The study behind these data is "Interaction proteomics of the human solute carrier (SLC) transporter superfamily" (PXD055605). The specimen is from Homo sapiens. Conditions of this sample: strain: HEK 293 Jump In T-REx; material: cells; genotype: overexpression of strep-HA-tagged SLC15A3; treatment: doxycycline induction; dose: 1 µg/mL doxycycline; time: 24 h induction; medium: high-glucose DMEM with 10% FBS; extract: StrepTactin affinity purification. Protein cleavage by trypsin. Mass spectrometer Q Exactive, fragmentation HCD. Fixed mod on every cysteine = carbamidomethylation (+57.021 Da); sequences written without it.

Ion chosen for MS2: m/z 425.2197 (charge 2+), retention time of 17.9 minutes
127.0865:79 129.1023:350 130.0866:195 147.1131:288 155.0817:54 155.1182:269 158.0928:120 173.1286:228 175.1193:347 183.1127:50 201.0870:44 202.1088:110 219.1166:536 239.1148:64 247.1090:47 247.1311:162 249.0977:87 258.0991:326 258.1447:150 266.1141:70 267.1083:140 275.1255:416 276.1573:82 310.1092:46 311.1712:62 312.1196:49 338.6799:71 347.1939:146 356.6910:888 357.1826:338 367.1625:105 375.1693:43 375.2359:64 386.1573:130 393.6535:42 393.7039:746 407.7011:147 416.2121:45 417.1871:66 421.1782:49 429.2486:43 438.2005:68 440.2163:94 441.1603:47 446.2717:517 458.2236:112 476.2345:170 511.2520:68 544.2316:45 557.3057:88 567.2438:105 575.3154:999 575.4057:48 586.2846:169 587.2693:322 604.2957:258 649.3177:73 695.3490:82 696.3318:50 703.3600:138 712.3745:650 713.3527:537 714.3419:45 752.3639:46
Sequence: HHEASIR
Certainty: confident
Modifications: none
Calculated monoisotopic mass: 848.4253 Da
Precursor mass error: -0.5 ppm
From protein: Nuclear pore membrane glycoprotein 210 (NUP210, Q8TEM1)
Location: 1226-1232
Taxon: Homo sapiens
Precursor neutral mass: 848.425 Da
Peak assignments: 158.09 [y1-NH3] | 175.12 [y1] | 247.13 [a2] | 275.13 [b2] | 356.69 [y6^2] | 375.24 [y3] | 386.16 [b3-H2O] | 416.21 [p-H2O^2] | 429.25 [y4-NH3] | 446.27 [y4] | 544.23 [b5-H2O] | 557.31 [y5-H2O] | 575.32 [y5] | 695.35 [y6-NH3] | 712.37 [y6]
Likely also present: M[+15.9949]VQEAEK (2+, m/z 425.70): 147.11 [y1] | 247.11 [b2] | 276.16 [y2] | 347.19 [y3] | 375.17 [b3] | 476.23 [y4] | 604.30 [y5] | 703.36 [y6]